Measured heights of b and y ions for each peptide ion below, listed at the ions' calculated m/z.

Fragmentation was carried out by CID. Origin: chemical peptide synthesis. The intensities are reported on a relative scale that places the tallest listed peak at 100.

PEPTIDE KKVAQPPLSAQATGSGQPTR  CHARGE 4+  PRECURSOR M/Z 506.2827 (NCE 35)
175.12 2 = y1
185.79 2 = b5+++
187.11 13 = y3++
214.15 1 = b4++
218.14 1 = b6+++
250.49 1 = b7+++
251.14 1 = y4++
257.20 1 = b2
276.17 4 = y2
278.18 6 = b5++
279.65 3 = y5++
288.19 1 = b8+++
317.20 1 = b9+++
323.17 5 = y6++
326.71 8 = b6++
340.88 2 = b10+++
351.68 8 = y7++
373.22 100 = y3
375.24 5 = b7++
383.56 12 = b11+++
402.20 18 = y8++
407.24 31 = b12+++
427.30 4 = b4
431.78 15 = b8++
437.72 5 = y9++
440.93 81 = b13+++
459.93 9 = b14+++
475.30 11 = b9++
488.94 46 = b15+++
501.28 2 = y4
507.95 7 = b16+++
510.81 6 = b10++
537.27 2 = y11++
555.36 22 = b5
558.30 26 = y5
574.84 36 = b11++
580.79 2 = y12++
582.99 2 = b18+++
610.36 33 = b12++
616.67 4 = b19+++
632.01 5 = y19+++
637.33 2 = y13++
645.33 18 = y6
652.41 5 = b6
660.89 28 = b13++
689.40 10 = b14++
702.35 31 = y7
732.91 17 = b15++
734.38 5 = y15++
749.47 1 = b7
761.42 12 = b16++
798.41 1 = y16++
803.40 6 = y8
825.45 18 = b17++
862.55 1 = b8
874.44 2 = y9
883.46 1 = y18++
949.58 1 = b9
1002.50 1 = y10
1020.62 1 = b10
1073.53 1 = y11
1148.68 1 = b11

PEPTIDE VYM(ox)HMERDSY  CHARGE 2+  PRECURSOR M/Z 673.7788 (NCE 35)
263.14 7 = b2
269.11 5 = y2
335.15 1 = y5++
384.14 2 = y3
400.67 2 = y6++
404.16 1 = b6++
410.17 7 = b3
469.20 18 = y7++
482.21 8 = b7++
540.24 69 = y4
542.71 75 = y8++
547.23 11 = b4
583.24 100 = b9++
624.24 43 = y9++
669.28 1 = y5
678.27 3 = b5
800.32 52 = y6
807.32 11 = b6
937.38 69 = y7
963.42 4 = b7
1078.44 3 = b8
1084.42 17 = y8
1165.48 2 = b9
1247.48 2 = y9

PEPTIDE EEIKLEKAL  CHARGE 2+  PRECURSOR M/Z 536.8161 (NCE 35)
203.14 21 = y2
259.09 22 = b2
287.18 1 = y5++
307.18 1 = b5++
331.23 21 = y3
351.23 11 = y6++
372.18 19 = b3
407.77 57 = y7++
435.75 3 = b7++
460.28 16 = y4
471.27 100 = b8++
472.29 18 = y8++
500.27 8 = b4
573.36 26 = y5
613.36 6 = b5
701.46 56 = y6
742.40 20 = b6
814.54 29 = y7
870.49 26 = b7
941.53 9 = b8
943.58 1 = y8

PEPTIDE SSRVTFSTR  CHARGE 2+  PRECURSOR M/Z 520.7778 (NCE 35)
175.07 32 = b2
175.12 32 = y1
266.15 2 = b5++
276.17 8 = y2
306.16 1 = y5++
331.17 28 = b3
355.70 3 = y6++
363.20 18 = y3
383.20 5 = b7++
430.24 9 = b4
433.72 18 = b8++
433.75 18 = y7++
477.26 12 = y8++
510.27 36 = y4
531.29 10 = b5
611.31 94 = y5
678.36 38 = b6
710.38 100 = y6
765.39 45 = b7
866.44 39 = b8
866.48 39 = y7
953.52 1 = y8

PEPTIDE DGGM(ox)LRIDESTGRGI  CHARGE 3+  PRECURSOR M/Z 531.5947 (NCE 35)
173.06 4 = b2
173.12 4 = y3++
189.12 4 = y2
230.08 12 = b3
252.15 8 = y5++
295.67 11 = y6++
323.65 14 = b6++
345.22 4 = y3
360.19 8 = y7++
377.11 20 = b4
380.19 16 = b7++
402.25 100 = y4
417.70 26 = y8++
437.71 41 = b8++
474.24 77 = y9++
490.20 17 = b5
502.23 52 = b9++
503.29 95 = y5
545.75 34 = b10++
552.29 47 = y10++
590.33 81 = y6
596.27 19 = b11++
608.84 97 = y11++
624.78 2 = b12++
646.30 22 = b6
682.35 34 = y12++
702.83 18 = b13++
710.86 56 = y13++
719.37 30 = y7
731.34 22 = b14++
739.38 6 = y14++
759.38 13 = b7
834.40 39 = y8
874.41 13 = b8
947.48 5 = y9
1003.45 8 = b9
1090.48 2 = b10

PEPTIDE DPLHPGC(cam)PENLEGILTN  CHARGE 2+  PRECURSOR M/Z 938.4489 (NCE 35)
326.17 1 = b3
347.19 11 = y3
460.28 1 = y4
463.23 5 = b4
517.30 4 = y5
559.24 1 = b10++
560.28 1 = b5
615.78 1 = b11++
617.30 1 = b6
646.34 4 = y6
680.30 4 = b12++
708.81 11 = b13++
759.42 4 = y7
765.36 78 = b14++
777.33 13 = b7
821.90 81 = b15++
832.41 3 = y15++
872.42 100 = b16++
873.47 68 = y8
874.39 3 = b8
880.94 6 = y16++
1002.51 2 = y9
1003.43 7 = b9
1099.56 10 = y10
1117.47 6 = b10
1230.56 16 = b11
1259.59 1 = y11
1316.62 1 = y12
1359.60 26 = b12
1413.67 8 = y13
1416.62 6 = b13
1529.71 59 = b14
1550.73 2 = y14
1642.79 13 = b15
1663.81 1 = y15
1743.84 1 = b16

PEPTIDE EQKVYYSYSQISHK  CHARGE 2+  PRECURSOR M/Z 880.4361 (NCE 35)
258.11 1 = b2
284.17 2 = y2
371.20 7 = y3
386.20 2 = b3
475.24 1 = y8++
484.29 3 = y4
485.27 11 = b4
531.25 3 = b8++
574.77 1 = b9++
612.35 3 = y5
638.30 1 = y10++
638.80 1 = b10++
648.34 7 = b5
687.84 4 = y11++
695.34 1 = b11++
699.38 15 = y6
751.89 34 = y12++
807.38 29 = b13++
811.40 6 = b6
815.91 39 = y13++
862.44 100 = y7
898.43 2 = b7
949.47 35 = y8
1061.49 3 = b8
1112.54 42 = y9
1148.53 1 = b9
1275.60 71 = y10
1276.58 36 = b10
1374.67 25 = y11
1389.67 6 = b11
1476.70 3 = b12
1502.76 3 = y12
1613.76 2 = b13

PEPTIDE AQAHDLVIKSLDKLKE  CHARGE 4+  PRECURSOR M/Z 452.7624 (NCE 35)
148.06 1 = y1
173.12 1 = y4+++
195.12 1 = y3++
200.10 4 = b2
204.60 1 = b4++
211.46 1 = y5+++
249.15 1 = y6+++
259.17 2 = y4++
262.12 1 = b5++
271.14 1 = b3
276.16 1 = y2
278.16 1 = y7+++
316.68 1 = y5++
318.66 1 = b6++
326.19 1 = b9+++
358.56 2 = y9+++
368.19 1 = b7++
373.23 1 = y6++
389.24 1 = y3
391.58 1 = y10+++
392.90 1 = b11+++
408.20 1 = b4
416.74 2 = y7++
429.27 8 = y11+++
431.24 7 = b12+++
467.62 1 = y12+++
473.94 1 = b13+++
480.79 3 = y8++
513.30 11 = y13+++
517.33 1 = y4
523.23 2 = b5
536.98 100 = y14+++
537.33 100 = y9++
554.33 1 = b15+++
579.67 2 = y15+++
586.87 7 = y10++
588.84 1 = b11++
632.36 1 = y5
636.31 1 = b6
643.41 2 = y11++
646.35 3 = b12++
700.92 3 = y12++
710.40 1 = b13++
735.38 1 = b7
745.45 1 = y6
766.94 1 = b14++
769.45 1 = y13++
804.97 1 = y14++
832.48 2 = y7
848.46 1 = b8
960.57 1 = y8
976.56 1 = b9

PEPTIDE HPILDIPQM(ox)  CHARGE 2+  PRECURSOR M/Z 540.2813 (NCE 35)
166.05 5 = y1
231.15 1 = b4++
235.12 2 = b2
294.11 2 = y2
345.20 1 = b6++
348.20 1 = b3
391.16 100 = y3
393.73 1 = b7++
457.76 3 = b8++
461.29 2 = b4
504.25 4 = y4
576.31 4 = b5
619.28 1 = y5
689.40 96 = b6
732.36 1 = y6
786.45 3 = b7
845.44 1 = y7
914.51 19 = b8
942.50 1 = y8

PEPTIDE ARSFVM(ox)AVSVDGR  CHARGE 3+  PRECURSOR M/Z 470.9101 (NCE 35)
158.09 1 = b3++
174.09 1 = y3++
175.12 1 = y1
223.62 1 = y4++
228.15 1 = b2
232.14 2 = y2
267.14 4 = y5++
281.16 1 = b5++
315.18 1 = b3
316.67 5 = y6++
347.17 9 = y3
352.19 2 = y7++
354.68 8 = b6++
390.20 18 = b7++
425.71 22 = y8++
439.73 100 = b8++
446.24 14 = y4
462.25 15 = b4
475.24 1 = y9++
483.25 17 = b9++
533.27 68 = y5
548.78 1 = y10++
561.31 4 = b5
590.29 2 = b11++
592.29 1 = y11++
618.81 1 = b12++
632.34 5 = y6
670.34 1 = y12++
703.37 4 = y7
708.35 1 = b6
779.39 9 = b7
850.41 1 = y8
878.46 2 = b8
949.48 1 = y9
965.49 1 = b9

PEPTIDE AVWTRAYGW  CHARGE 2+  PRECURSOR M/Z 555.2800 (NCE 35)
171.11 4 = b2
205.10 10 = y1
262.12 34 = y2
343.19 1 = b6++
357.19 3 = b3
377.19 1 = y6++
425.18 13 = y3
453.24 1 = b8++
458.24 4 = b4
470.23 100 = y7++
496.22 6 = y4
519.76 2 = y8++
614.34 8 = b5
652.32 8 = y5
685.38 19 = b6
753.37 14 = y6
848.44 55 = b7
905.46 18 = b8
939.45 30 = y7
1038.52 1 = y8